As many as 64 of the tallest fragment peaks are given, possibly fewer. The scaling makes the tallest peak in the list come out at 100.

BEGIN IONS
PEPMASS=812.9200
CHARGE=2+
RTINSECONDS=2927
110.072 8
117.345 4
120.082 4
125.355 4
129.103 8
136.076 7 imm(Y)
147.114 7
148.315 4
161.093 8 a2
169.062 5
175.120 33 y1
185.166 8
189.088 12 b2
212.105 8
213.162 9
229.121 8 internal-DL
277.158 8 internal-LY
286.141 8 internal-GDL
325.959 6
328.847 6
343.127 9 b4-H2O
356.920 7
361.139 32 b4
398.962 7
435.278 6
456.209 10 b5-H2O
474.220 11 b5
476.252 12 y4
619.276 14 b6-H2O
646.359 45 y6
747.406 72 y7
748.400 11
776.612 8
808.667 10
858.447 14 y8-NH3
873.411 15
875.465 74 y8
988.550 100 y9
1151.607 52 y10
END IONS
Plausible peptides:
- TSGDLYLQTGLSVDR | 99%
Modifications: none; Calculated monoisotopic mass: 1623.8104 Da; Precursor error: +9.2 ppm; Bonds covered: 9 of 14; Source protein: Tectonin beta-propeller repeat-containing protein 2 (TECPR2, O15040); Protein positions: 909-923; Order not shown by the fragments: T1-S2, G3-D4, G10-L11, S12-D14

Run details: The sample is from Homo sapiens. Peptides were produced with trypsin as the protease. The peptide ions were fragmented by HCD.